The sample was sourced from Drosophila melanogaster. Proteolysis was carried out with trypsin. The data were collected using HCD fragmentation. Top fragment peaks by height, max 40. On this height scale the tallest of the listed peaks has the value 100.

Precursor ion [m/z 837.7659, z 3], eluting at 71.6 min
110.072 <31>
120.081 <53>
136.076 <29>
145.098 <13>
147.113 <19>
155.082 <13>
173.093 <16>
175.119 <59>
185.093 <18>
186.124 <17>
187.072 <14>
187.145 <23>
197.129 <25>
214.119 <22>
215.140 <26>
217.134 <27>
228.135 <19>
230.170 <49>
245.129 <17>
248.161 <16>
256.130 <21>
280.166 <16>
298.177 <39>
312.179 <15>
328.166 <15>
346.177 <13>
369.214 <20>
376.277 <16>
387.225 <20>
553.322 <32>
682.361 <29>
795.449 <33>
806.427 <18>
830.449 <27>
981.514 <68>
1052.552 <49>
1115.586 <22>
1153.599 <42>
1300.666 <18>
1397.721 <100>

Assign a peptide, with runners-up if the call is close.
ITTAINVGSQEPFTAGEIEAAVHR, probability 99%

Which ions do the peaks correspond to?
ion	m/z
imm. H	110.072
imm. F	120.081
int(TA-CO)	145.098
int(TA-H2O)	155.082
int(TA)	173.093
y1	175.119
int(NV-CO)	186.124
int(GE)	187.072
a2	187.145
b2-H2O	197.129
int(NV)	214.119
b2	215.140
int(PF-CO)	217.134
int(IN)	228.135
int(PF)	245.129
b3-H2O	298.177
y2	312.179
int(PFT-H2O)	328.166
int(PFT)	346.177
b4-H2O	369.214
b4	387.225
y5	553.322
y6	682.361
y7	795.449
y9	981.514
y10	1052.552
y11	1153.599
y12	1300.666
y13	1397.721

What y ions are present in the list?
y1, y2, y5, y6, y7, y9, y10, y11, y12 and y13.

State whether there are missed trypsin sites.
No site was missed.

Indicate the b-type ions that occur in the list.
b2 and b4.